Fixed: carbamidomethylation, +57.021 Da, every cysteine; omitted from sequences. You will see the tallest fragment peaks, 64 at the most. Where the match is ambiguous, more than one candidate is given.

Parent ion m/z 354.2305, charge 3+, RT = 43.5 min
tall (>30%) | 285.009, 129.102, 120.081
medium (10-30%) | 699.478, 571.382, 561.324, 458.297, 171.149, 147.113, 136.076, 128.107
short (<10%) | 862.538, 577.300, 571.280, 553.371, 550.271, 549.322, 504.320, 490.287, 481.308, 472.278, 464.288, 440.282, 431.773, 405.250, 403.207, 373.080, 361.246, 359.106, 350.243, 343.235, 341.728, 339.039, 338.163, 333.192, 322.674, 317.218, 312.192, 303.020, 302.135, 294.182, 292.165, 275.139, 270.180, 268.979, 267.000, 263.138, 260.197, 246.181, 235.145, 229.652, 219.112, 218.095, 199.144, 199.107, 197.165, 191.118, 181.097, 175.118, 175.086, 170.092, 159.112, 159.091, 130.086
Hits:
- VVYKLPTLK, probability 0.99
Formula: C52H89N11O12 | Error: +0.4 ppm | Matched intensity: 40% | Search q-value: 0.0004 | From protein: Ig-like domain-containing protein (A0A8C4IS96) | Residues: 230-238 | Species: Dicentrarchus labrax
Fragment assignments: 147.113 [y_1]; 260.197 [y_2]; 361.246 [y_3]; 458.297 [y_4]; 229.652 [y_4(2+)]; 571.382 [y_5]; 699.478 [y_6]; 350.243 [y_6(2+)]; 862.538 [y_7]; 431.773 [y_7(2+)]; 481.308 [y_8(2+)]; 199.144 [b_2]; 129.102 [y_1-H2O]; 130.086 [y_1-NH3]; 343.235 [y_3-H2O]; 440.282 [y_4-H2O]; 553.371 [y_5-H2O]; 341.728 [y_6-NH3(2+)]; 171.149 [a_2]; 294.182 [internal LPT-H2O]; 312.192 [internal LPT]; 405.250 [internal YKL]; 504.320 [internal VYKL]; 136.076 [Imm-Y]

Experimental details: In terms of species, the sample is from Dicentrarchus labrax. Sample conditions: material: blood serum. The proteins were cleaved with trypsin. The mass spectrometer was Orbitrap Exploris 480.